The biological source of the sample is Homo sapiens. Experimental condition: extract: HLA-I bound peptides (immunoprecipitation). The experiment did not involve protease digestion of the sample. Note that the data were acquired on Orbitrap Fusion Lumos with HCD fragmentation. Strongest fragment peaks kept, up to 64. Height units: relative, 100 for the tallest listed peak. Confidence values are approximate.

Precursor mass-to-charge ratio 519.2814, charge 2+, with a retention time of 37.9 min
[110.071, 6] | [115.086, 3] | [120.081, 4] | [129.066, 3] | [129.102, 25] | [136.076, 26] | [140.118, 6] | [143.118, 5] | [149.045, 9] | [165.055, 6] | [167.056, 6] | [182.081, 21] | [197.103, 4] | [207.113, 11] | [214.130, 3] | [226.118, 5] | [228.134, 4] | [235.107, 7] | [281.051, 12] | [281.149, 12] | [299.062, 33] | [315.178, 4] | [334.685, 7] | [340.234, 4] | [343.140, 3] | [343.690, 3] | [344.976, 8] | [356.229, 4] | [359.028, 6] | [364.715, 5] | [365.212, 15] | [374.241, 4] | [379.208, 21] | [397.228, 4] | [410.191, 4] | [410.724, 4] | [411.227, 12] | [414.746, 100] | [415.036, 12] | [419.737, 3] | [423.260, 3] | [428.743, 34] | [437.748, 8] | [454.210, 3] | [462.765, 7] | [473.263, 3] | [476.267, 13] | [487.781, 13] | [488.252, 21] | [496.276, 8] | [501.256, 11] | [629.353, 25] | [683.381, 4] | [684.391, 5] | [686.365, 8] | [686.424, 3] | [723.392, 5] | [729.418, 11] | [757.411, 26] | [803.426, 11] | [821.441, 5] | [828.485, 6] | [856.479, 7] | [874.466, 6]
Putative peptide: GRTWKGAVY [confident]
Calculated mass: 1036.5454 Da
Precursor error: +2.7 ppm
Species: Homo sapiens
Explained peaks:
[110.071, 6] n/a | [115.086, 3] n/a | [120.081, 4] n/a | [129.066, 3] n/a | [129.102, 25] n/a | [136.076, 26] Y immonium | [140.118, 6] n/a | [143.118, 5] n/a | [149.045, 9] n/a | [165.055, 6] n/a | [167.056, 6] n/a | [182.081, 21] y1 | [197.103, 4] b2-NH3 | [207.113, 11] n/a | [214.130, 3] b2 | [226.118, 5] n/a | [228.134, 4] internal GAV | [235.107, 7] n/a | [281.051, 12] n/a | [281.149, 12] y2 | [299.062, 33] n/a | [315.178, 4] b3 | [334.685, 7] b6-H2O^2+ | [340.234, 4] n/a | [343.140, 3] n/a | [343.690, 3] b6^2+ | [344.976, 8] n/a | [356.229, 4] internal KGAV | [359.028, 6] n/a | [364.715, 5] n/a | [365.212, 15] n/a | [374.241, 4] n/a | [379.208, 21] b7^2+ | [397.228, 4] n/a | [410.191, 4] n/a | [410.724, 4] n/a | [411.227, 12] n/a | [414.746, 100] n/a | [415.036, 12] n/a | [419.737, 3] b8-H2O^2+ | [423.260, 3] n/a | [428.743, 34] b8^2+ | [437.748, 8] n/a | [454.210, 3] n/a | [462.765, 7] n/a | [473.263, 3] a4 | [476.267, 13] n/a | [487.781, 13] n/a | [488.252, 21] n/a | [496.276, 8] n/a | [501.256, 11] b4 | [629.353, 25] b5 | [683.381, 4] n/a | [684.391, 5] n/a | [686.365, 8] n/a | [686.424, 3] n/a | [723.392, 5] n/a | [729.418, 11] a7 | [757.411, 26] b7 | [803.426, 11] n/a | [821.441, 5] n/a | [828.485, 6] a8 | [856.479, 7] b8 | [874.466, 6] n/a